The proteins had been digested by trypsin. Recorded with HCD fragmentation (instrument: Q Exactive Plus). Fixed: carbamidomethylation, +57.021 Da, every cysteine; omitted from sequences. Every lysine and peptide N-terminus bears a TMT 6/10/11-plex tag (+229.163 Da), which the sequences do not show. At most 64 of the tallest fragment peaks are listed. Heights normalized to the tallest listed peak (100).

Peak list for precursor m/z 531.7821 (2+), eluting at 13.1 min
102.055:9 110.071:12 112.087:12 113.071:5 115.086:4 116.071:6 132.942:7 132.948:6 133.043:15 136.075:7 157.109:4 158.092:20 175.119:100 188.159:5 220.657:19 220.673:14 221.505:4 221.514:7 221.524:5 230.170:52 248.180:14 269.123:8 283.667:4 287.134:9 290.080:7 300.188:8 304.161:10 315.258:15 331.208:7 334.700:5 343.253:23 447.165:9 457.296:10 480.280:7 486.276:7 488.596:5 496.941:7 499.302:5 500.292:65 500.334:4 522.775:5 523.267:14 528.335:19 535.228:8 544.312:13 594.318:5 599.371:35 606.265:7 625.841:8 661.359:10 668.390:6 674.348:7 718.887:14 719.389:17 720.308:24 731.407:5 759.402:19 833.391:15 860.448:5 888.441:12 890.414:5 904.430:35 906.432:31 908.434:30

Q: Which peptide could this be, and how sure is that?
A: LNAACER
Match probability: 99%
Close rivals: none close

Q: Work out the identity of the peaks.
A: 102.055 [imm(E)], 112.087 [imm(R-NH3)], 133.043 [imm(C(cam))], 157.109 [y1-H2O], 158.092 [y1-NH3], 175.119 [y1], 230.170 [cleaved tag], 287.134 [y2-NH3], 304.161 [y2], 315.258 [a1], 343.253 [b1], 447.165 [y3-NH3], 457.296 [b2], 500.334 [a3], 522.775 [parent-H2O²⁺], 523.267 [parent-NH3²⁺], 528.335 [b3], 535.228 [y4], 599.371 [b4], 606.265 [y5], 720.308 [y6], 731.407 [a5], 759.402 [b5], 860.448 [a6], 888.441 [b6]

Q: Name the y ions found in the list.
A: y1, y2, y4, y5 and y6.

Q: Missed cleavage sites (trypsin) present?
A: None present.

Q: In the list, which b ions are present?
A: b1, b2, b3, b4, b5 and b6.

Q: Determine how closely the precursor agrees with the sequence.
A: The theoretical value, m/z 531.7818, yields a relative error of +0.5 ppm.